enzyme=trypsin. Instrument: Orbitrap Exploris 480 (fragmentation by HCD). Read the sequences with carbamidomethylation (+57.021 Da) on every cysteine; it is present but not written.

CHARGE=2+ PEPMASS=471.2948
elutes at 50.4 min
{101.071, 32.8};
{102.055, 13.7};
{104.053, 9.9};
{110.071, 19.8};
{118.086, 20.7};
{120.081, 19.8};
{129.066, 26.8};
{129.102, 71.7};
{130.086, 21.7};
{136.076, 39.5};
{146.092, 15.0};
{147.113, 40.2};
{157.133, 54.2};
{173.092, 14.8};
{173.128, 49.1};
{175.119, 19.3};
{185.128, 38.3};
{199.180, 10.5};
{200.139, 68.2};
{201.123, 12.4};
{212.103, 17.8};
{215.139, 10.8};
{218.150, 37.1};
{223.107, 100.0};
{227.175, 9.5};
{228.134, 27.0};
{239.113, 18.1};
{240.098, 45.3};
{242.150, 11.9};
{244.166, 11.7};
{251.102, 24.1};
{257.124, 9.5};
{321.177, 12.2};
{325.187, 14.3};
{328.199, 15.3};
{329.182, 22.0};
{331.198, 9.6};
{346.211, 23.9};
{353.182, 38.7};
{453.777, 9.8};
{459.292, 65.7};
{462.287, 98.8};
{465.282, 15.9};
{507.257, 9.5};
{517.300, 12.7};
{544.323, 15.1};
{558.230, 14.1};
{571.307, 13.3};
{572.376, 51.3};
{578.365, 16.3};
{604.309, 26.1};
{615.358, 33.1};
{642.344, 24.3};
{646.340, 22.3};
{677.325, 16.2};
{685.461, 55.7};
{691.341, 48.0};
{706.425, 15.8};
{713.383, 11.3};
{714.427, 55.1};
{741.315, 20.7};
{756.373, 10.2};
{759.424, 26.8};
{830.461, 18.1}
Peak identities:
147.113: y1 +K
218.150: y2 +A
346.211: y3 +Q
459.292: y4 +L
572.376: y5 +L
685.461: y6 +L
257.124: b2 +QQ
129.102: y1-H2O
130.086: y1-NH3
200.139: y2-H2O
201.123: y2-NH3
328.199: y3-H2O
329.182: y3-NH3
239.113: b2-H2O
240.098: b2-NH3
353.182: b3-NH3
465.282: b4-H2O
578.365: b5-H2O
706.425: b6-H2O
101.071: a1
462.287: parent-H2O^2
Best hit: QQLLLQAK
Probability correct: 99%
Next best: n/a
Modified residues: none
Elemental formula: C42H76N12O12
Monoisotopic mass: 940.5706 Da
Mass error: +4.8 ppm
Matched intensity: 44%
Bond coverage: 6 of 7
Stretches of unproven order: none
Another precursor seems to contribute: LAIEKEAAV (2+), giving y1 118.086, b2 185.128, y5 517.300, y6 646.340, y7 759.424, y8 830.461